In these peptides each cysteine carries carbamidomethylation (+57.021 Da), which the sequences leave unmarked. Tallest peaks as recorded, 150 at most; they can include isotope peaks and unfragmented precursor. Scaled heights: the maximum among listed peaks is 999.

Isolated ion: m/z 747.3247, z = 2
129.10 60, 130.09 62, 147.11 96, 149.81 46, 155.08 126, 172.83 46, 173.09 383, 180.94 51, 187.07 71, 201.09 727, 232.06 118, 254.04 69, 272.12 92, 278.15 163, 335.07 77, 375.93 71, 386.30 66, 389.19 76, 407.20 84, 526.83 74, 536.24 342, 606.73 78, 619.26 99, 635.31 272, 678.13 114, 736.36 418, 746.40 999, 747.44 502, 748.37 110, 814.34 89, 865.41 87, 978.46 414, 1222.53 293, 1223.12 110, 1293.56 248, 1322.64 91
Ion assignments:
y1+ +K 147.11
y2+ +M 278.15
y3+ +E 407.20
y4+ +E 536.24
y5+ +V 635.31
y6+ +T 736.36
y8+ +NQ 978.46
y10+ +DE 1222.53
y11+ +A 1293.56
b2+ +AE 201.09
b3+ +A 272.12
y1-H2O+ 129.10
y1-NH3+ 130.09
y3-H2O+ 389.19
a2+ 173.09
int(AD) 187.07
Suggested sequence: AEADENQTVEEMK
Match confidence: 0.99
PTMs: none
Elemental formula: C59H96N16O27S
Theoretical neutral mass: 1492.6352 Da
Cleavages seen: 9 of 12
Observed mass: 1492.635 Da
Order not shown by the fragments: A1-E2, D4-E5, N6-Q7

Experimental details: Sampled organism(s): Homo sapiens. Fragmented by HCD.